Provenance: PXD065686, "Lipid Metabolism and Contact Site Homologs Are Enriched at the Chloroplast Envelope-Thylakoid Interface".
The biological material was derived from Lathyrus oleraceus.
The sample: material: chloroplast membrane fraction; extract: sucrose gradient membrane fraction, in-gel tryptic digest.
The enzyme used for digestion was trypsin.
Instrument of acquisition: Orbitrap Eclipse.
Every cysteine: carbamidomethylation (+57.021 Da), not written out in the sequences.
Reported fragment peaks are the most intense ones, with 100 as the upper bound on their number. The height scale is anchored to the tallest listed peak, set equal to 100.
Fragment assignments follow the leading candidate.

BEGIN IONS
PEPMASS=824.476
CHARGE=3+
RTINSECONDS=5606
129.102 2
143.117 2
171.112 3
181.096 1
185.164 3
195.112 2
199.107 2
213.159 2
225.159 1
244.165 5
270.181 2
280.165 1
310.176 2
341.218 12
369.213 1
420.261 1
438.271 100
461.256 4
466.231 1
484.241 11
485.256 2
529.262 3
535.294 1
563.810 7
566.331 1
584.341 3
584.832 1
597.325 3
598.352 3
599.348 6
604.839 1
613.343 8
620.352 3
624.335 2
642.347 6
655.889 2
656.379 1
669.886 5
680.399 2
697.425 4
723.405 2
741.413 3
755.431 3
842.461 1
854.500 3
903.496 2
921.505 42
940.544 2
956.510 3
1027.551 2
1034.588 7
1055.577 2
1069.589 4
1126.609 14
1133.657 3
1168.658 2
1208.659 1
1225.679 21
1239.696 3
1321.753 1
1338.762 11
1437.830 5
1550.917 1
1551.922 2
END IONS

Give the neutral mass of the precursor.
Neutral mass = 3 × (m/z − 1.00728) = 2470.406 Da.

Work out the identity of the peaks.
244.17 -> y2, 341.22 -> y3, 438.27 -> y4, 624.34 -> y6, 723.41 -> y7, 921.51 -> y9, 461.26 -> y9++, 1034.59 -> y10, 1133.66 -> y11, 171.11 -> b2, 270.18 -> b3, 584.34 -> b6, 697.43 -> b7, 940.54 -> b9, 1069.59 -> b10, 535.29 -> b10++, 1126.61 -> b11, 563.81 -> b11++, 1225.68 -> b12, 613.34 -> b12++, 1338.76 -> b13, 669.89 -> b13++, 1437.83 -> b14, 1550.92 -> b15, 129.10 -> y1-H2O, 420.26 -> y4-H2O, 903.50 -> y9-H2O, 566.33 -> b6-H2O, 680.40 -> b7-NH3, 1208.66 -> b12-NH3, 143.12 -> a2, 181.10 -> int PT-H2O, 185.16 -> int VL-CO, 195.11 -> int PP, 199.11 -> int PT, 213.16 -> int VL, 369.21 -> int PTVA, 484.24 -> int PTVAD, 1551.92 -> b15 M+1

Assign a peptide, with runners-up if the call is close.
VAVNSLLKDEGVLVIPTVADPPPK (almost certain, 99%)